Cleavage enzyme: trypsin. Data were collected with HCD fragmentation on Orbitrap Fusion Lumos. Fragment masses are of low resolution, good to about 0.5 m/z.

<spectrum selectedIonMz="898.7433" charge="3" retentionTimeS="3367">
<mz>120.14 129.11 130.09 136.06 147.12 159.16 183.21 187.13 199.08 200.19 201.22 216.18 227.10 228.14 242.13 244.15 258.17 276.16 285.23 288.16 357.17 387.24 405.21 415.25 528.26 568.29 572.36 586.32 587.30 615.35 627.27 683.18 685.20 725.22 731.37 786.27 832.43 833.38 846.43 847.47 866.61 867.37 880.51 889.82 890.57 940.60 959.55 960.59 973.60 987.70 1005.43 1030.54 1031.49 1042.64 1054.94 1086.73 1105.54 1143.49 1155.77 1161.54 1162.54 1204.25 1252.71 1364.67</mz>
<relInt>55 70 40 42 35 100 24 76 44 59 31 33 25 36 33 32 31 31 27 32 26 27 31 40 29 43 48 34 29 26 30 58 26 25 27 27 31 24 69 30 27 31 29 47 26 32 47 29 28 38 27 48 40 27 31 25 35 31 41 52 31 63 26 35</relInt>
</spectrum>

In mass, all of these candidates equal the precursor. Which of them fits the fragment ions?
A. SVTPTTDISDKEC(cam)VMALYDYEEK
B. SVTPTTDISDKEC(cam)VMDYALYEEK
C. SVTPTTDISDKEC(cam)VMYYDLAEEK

It is A, SVTPTTDISDKEC(cam)VMALYDYEEK. Matching the b and y ions to the spectrum gives 17 for A, 15 for B and 14 for C.

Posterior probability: 99%
Assignments: 147.12 is y1+, 276.16 is y2+, 405.21 is y3+, 568.29 is y4+, 683.18 is y5+, 846.43 is y6+, 959.55 is y7+, 1030.54 is y8+, 1161.54 is y9+, 940.60 is y15++, 1155.77 is y19++, 1204.25 is y20++, 187.13 is b2+, 288.16 is b3+, 129.11 is y1-H2O+, 387.24 is y3-H2O+, 159.16 is a2+, 357.17 is a4+, 1054.94 is y17++ or b19-H2O++, 136.06 is immonium Y, 847.47 is y6+ iso1, 960.59 is y7+ iso1, 1162.54 is y9+ iso1